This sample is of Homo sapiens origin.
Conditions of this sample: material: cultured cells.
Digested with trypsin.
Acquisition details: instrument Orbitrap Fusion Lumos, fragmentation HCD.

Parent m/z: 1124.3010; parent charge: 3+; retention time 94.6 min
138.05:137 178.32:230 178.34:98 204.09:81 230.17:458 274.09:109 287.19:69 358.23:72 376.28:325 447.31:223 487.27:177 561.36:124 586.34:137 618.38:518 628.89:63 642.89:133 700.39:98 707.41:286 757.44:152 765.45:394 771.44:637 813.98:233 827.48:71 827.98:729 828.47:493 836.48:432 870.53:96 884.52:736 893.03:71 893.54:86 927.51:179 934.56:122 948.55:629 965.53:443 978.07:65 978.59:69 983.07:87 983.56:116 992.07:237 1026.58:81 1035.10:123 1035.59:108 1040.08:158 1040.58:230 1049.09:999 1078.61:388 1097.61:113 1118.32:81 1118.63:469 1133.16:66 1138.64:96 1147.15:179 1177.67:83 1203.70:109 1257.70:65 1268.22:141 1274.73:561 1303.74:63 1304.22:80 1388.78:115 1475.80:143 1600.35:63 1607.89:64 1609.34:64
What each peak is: y1 at 376.28; y2 at 447.31; y3 at 561.36; y4 at 618.38; y5 at 765.45; y6 at 836.48; y7 at 965.53; y8 at 1078.61; y9 at 1177.67; y10 at 1274.73; y11 at 1388.78; y12 at 1475.80; b1 at 287.19; b2 at 358.23; b3 at 487.27; b4 at 586.34; b5 at 700.39; b7 at 927.51; b8²⁺ at 642.89; b9²⁺ at 707.41; b10²⁺ at 771.44; b11²⁺ at 827.98; b12²⁺ at 884.52; b13²⁺ at 948.55; b14²⁺ at 992.07; b15²⁺ at 1049.09; b16²⁺ at 1097.61; b17²⁺ at 1147.15; b18²⁺ at 1203.70; b19²⁺ at 1268.22; b20²⁺ at 1303.74; y10-NH3 at 1257.70; b14-H2O²⁺ at 983.07; b14-NH3²⁺ at 983.56; b15-H2O²⁺ at 1040.08; b15-NH3²⁺ at 1040.58; b17-NH3²⁺ at 1138.64; p-NH3³⁺ at 1118.63; whole tag at 230.17
Proposed sequence: (tmt)-GAEVNQVK(tmt)EQLLQSNPVLEAFGNAK(tmt)
Confidence: confident, 99%
Mods: a TMT 6/10/11-plex tag on the N-terminus, a TMT 6/10/11-plex tag on K8 and a TMT 6/10/11-plex tag on K25
Bond coverage: 23 of 24
Source protein: Unconventional myosin-Ib (MYO1B, O43795)
Protein positions: 132-156
Organism: Homo sapiens
Observed mass: 3369.881 Da